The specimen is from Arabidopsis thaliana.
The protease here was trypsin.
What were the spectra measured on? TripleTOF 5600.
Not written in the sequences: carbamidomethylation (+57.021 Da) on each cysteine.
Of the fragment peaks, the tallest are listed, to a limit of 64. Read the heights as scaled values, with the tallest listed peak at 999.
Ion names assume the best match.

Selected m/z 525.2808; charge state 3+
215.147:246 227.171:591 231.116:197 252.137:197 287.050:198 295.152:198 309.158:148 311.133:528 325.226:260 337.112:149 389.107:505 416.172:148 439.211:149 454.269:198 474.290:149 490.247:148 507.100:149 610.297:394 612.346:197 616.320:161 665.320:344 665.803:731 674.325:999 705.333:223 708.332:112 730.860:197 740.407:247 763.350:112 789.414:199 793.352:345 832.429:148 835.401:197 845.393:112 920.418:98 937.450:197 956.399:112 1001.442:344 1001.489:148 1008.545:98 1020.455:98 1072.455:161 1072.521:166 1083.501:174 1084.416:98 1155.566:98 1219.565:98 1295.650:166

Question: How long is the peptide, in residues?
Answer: 13 residues.

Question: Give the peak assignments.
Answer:
mz,ion
740.407,y6
1001.489,y8
1072.521,y9
1219.565,y10
610.297,y10^2
674.325,y11^2
730.860,y12^2
227.171,b2
665.320,y11-H2O^2
665.803,y11-NH3^2

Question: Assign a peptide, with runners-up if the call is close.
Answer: LLQFANM[Oxidation]DLHEVK (confidence 99%)